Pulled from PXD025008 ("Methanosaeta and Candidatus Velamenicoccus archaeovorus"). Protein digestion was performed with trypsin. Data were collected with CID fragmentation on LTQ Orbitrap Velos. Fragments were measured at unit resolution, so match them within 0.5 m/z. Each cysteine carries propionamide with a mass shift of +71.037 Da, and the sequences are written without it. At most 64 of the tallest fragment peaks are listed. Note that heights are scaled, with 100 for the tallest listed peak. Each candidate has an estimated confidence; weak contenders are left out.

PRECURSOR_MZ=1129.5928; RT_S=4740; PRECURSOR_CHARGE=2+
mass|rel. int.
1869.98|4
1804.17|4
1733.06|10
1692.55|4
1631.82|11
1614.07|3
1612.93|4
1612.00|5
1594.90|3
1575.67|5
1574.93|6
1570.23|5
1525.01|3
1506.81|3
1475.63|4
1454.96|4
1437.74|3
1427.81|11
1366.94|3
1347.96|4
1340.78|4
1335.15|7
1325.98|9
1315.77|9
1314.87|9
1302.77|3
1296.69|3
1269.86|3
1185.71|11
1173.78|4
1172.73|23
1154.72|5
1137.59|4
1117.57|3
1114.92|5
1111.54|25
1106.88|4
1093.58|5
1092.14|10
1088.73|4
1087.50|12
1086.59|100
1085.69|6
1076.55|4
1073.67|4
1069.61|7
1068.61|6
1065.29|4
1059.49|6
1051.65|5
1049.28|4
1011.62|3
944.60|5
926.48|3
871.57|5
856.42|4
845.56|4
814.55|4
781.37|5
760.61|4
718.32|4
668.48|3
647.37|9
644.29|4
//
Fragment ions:
y_5: 647.37
y_6: 760.61
b_9-NH3: 814.55
b_10: 944.60
y_9-H2O: 1068.61
y_9-NH3: 1069.61
b_11: 1073.67
y_9: 1086.59
y_9 isotope: 1087.50
y_20-H2O++: 1092.14
b_12-H2O: 1154.72
b_12: 1172.73
b_12 isotope: 1173.78
y_10: 1185.71
b_13: 1269.86
y_11-H2O: 1296.69
y_11: 1314.87
y_11 isotope: 1315.77
y_12: 1427.81
y_13: 1574.93
b_16-NH3: 1594.90
b_16: 1612.00
b_16 isotope: 1612.93
y_14: 1631.82
y_15: 1733.06
Ranked matches:
#1 GIANVATGFLEVPQTIGQEWK (near certain)
Modified residues: none
Elemental formula: C103H160N26O31
Precursor mass error: -1.4 ppm
Matched intensity: 60%
Bond coverage: 10 of 20
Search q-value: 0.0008
Observed mass: 2257.171 Da
Order taken from the database: G1-A6, Q14-T15, G17-K21